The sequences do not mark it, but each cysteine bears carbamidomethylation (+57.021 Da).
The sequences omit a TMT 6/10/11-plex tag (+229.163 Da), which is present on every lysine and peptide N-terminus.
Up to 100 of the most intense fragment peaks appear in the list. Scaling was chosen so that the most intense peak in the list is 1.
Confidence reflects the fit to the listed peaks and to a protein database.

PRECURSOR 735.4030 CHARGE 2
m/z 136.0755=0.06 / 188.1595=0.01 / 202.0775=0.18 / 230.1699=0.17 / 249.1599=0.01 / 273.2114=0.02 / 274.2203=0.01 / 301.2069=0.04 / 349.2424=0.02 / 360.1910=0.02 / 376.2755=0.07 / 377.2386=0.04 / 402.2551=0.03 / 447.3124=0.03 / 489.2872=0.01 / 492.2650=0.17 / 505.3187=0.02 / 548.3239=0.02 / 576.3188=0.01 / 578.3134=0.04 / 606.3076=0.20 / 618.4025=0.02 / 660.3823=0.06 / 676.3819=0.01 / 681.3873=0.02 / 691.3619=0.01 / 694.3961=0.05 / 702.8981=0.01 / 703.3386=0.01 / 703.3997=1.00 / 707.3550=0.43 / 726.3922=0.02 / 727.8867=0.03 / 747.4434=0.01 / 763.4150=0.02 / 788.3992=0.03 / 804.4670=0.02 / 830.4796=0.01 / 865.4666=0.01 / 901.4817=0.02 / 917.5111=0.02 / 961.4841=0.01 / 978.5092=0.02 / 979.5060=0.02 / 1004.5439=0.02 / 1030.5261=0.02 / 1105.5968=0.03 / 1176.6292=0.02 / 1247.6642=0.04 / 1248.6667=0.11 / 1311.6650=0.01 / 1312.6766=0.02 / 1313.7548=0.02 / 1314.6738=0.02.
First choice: ATSSM(+15.99)ELEK
Match confidence: fairly confident, 90%
Could also be: none found
Molecular formula: C56[13C]8H110N12[15N]2O22S
Mass error: +4.5 ppm
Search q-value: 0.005
Protein: Elongation factor G (fusA, A0A1Z3W7D5)
Residues: 679-687
What each peak is: 703.40 [parent-CH4SO++]; 230.17 [tag ion]; 376.28 [y1]; 301.21 [b1]; 1105.60 [y8-CH4SO]; 402.26 [b2]; 788.40 [b6-CH4SO]; 1030.53 [b8-CH4SO]; 726.39 [parent-H2O++]; 548.32 [a4]; 618.40 [y3]; 505.32 [y2]; 273.21 [a1]; 917.51 [y6-CH4SO]; 1004.54 [y7-CH4SO]; 901.48 [b7-CH4SO]; 576.32 [b4]; 489.29 [b3]; 747.44 [y4]; 830.48 [y5-CH4SO]

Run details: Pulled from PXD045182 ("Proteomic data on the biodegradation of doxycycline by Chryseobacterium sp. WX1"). The sample analysed here came from Chryseobacterium sp. P567. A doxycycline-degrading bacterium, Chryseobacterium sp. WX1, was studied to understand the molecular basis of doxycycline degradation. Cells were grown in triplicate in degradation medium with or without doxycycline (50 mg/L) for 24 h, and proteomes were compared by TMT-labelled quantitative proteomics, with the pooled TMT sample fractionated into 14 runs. Digested with trypsin. Instrument: Orbitrap Exploris 480; fragmentation: HCD.